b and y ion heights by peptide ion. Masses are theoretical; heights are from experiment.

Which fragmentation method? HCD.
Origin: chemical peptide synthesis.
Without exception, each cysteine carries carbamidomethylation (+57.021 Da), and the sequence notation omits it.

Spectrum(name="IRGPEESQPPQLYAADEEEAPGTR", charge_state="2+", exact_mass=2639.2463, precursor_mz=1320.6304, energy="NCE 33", mz=np.array([175.119,430.241,501.278,553.309,630.321,682.352,759.363,888.406,897.442,1145.507,1421.654,1743.818,1752.855,1958.909]), h=np.array([28,54,68,16,17,40,18,100,41,14,17,48,46,23]), annotation=["y1","y4","y5","b5","y6","b6","y7","y8","b8","y11","y13","y16","b16","y18"])

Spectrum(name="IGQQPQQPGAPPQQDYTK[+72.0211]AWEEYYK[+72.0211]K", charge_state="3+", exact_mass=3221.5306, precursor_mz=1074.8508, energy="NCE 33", mz=np.array([147.113,171.113,347.229,427.230,510.292,780.400,1005.511,1109.521]), h=np.array([100,33,67,38,39,69,64,91]), annotation=["y1","b2","y2","b4","y3","b7","b10","y16^2+"])

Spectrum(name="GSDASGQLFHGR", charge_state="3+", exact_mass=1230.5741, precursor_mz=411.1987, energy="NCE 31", mz=np.array([145.061,175.119,185.103,232.140,258.638,260.088,315.180,331.125,369.199,379.209,407.720,418.157,451.236,486.754,516.268,529.239,544.268,587.784,603.237,629.352,716.321,757.410,814.432,901.464]), h=np.array([66,16,7,51,12,27,14,7,73,10,45,2,99,40,100,1,44,1,1,67,1,8,20,15]), annotation=["b2","y1","y3^2+","y2","y4^2+","b3","y5^2+","b4","y3","y6^2+","y7^2+","b5","y8^2+","y9^2+","y4","b11^2+","y10^2+","y11^2+","b7","y5","b8","y6","y7","y8"])

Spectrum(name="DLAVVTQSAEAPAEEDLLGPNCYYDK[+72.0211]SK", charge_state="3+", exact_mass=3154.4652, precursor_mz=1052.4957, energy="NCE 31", mz=np.array([147.113,229.118,234.145,300.155,399.224,434.261,498.292,549.288,599.340,652.285,712.351,727.398,814.430,875.415,951.925,1014.510,1071.488,1085.547,1182.600,1253.637,1303.562,1644.757,1852.917]), h=np.array([14,42,25,100,89,30,23,20,42,51,22,11,17,19,1,23,2,19,5,11,44,6,1]), annotation=["y1","b2","y2","b3","b4","y3","b5","y4","b6","y10^2+","y5","b7","b8","y6","y15^2+","b10","y18^2+","b11","b12","b13","y10","y13","b18"])

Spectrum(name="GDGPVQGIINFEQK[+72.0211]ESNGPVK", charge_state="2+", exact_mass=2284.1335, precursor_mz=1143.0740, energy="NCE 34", mz=np.array([147.113,173.056,230.077,327.130,343.234,400.255,426.198,514.298,554.257,601.330,611.278,724.362,730.373,930.479,930.489,1058.548,1187.590,1334.659,1448.702,1561.786,1731.891]), h=np.array([28,6,13,32,34,78,42,35,12,100,19,13,50,49,49,32,38,34,65,45,26]), annotation=["y1","b2","b3","b4","y3","y4","b5","y5","b6","y6","b7","b8","y7","y16^2+","y8","y9","y10","y11","y12","y13","y15"])

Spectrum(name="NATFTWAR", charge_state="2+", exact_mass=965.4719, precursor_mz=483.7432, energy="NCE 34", mz=np.array([175.119,186.087,246.156,267.145,287.135,391.203,432.235,533.283,680.352,781.399,852.436]), h=np.array([93,29,14,4,7,40,33,70,91,100,15]), annotation=["y1","b2","y2","y4^2+","b3","y6^2+","y3","y4","y5","y6","y7"])

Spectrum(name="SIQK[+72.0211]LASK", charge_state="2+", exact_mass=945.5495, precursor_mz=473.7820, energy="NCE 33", mz=np.array([147.113,201.123,234.145,305.182,329.182,373.724,418.266,529.298,618.382,746.441]), h=np.array([56,36,49,47,38,7,44,6,59,100]), annotation=["y1","b2","y2","y3","b3","y6^2+","y4","b4","y5","y6"])